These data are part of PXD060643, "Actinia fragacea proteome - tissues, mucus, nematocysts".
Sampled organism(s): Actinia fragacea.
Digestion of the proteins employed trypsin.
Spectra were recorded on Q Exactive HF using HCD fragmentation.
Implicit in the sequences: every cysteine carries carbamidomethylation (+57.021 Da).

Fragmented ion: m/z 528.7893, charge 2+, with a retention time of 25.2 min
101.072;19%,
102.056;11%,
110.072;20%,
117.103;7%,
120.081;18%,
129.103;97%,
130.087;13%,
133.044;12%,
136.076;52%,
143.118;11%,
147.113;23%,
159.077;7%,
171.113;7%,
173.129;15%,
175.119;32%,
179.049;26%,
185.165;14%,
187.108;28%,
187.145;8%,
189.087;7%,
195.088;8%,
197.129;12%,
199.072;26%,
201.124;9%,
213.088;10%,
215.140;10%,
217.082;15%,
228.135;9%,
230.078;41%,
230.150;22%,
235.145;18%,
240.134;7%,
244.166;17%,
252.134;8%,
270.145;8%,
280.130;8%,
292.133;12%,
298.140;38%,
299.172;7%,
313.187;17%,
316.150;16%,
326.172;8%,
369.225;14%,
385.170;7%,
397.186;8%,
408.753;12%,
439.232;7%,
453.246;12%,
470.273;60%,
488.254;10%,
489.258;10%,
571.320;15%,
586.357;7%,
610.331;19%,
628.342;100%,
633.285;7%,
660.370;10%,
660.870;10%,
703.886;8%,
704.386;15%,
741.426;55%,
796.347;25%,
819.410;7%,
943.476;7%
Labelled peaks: 175.119: y1, 470.273: y4, 571.320: y5, 628.342: y6, 741.426: y7, 217.082: b2, 316.150: b3, 453.246: y4-NH3, 610.331: y6-H2O, 199.072: b2-H2O, 298.140: b3-H2O, 102.056: a1, 189.087: a2
Sequence: ESVLGTPPTR
ID confidence: 0.99
Calculated monoisotopic mass: 1055.5611 Da; Intensity explained: 34%; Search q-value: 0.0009; Precursor neutral mass: 1055.564 Da